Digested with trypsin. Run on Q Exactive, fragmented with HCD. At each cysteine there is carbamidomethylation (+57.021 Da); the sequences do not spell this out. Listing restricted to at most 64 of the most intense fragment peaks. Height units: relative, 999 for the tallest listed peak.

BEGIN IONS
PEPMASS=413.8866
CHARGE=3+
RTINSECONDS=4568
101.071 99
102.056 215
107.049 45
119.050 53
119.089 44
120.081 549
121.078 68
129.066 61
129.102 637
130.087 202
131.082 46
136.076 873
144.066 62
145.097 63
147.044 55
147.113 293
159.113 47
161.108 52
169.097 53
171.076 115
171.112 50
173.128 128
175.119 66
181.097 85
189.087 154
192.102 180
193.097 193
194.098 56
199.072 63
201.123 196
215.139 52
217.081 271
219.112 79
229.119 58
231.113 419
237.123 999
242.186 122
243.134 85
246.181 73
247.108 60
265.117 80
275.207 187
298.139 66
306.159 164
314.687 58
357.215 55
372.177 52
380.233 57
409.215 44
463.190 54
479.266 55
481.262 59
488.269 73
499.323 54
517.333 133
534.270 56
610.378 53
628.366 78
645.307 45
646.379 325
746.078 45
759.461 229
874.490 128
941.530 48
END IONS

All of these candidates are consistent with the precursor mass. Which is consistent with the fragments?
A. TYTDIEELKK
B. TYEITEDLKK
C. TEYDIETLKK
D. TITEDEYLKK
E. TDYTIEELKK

A, i.e. TYTDIEELKK.

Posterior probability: 99%
Annotation:
102.056 → immonium E
129.102 → y1-H2O
130.087 → y1-NH3
136.076 → immonium Y
147.113 → y1
189.087 → internal TD-CO
199.072 → internal TD-H2O
201.123 → internal DI-CO
215.139 → internal IE-CO
217.081 → internal TD
229.119 → internal DI
237.123 → a2
242.186 → internal LK
243.134 → internal IE
247.108 → b2-H2O
265.117 → b2
275.207 → y2
314.687 → y5-H2O^2
372.177 → internal IEE
380.233 → y6^2
479.266 → y8-H2O^2
488.269 → y8^2
499.323 → y4-H2O
517.333 → y4
628.366 → y5-H2O
646.379 → y5
759.461 → y6
874.490 → y7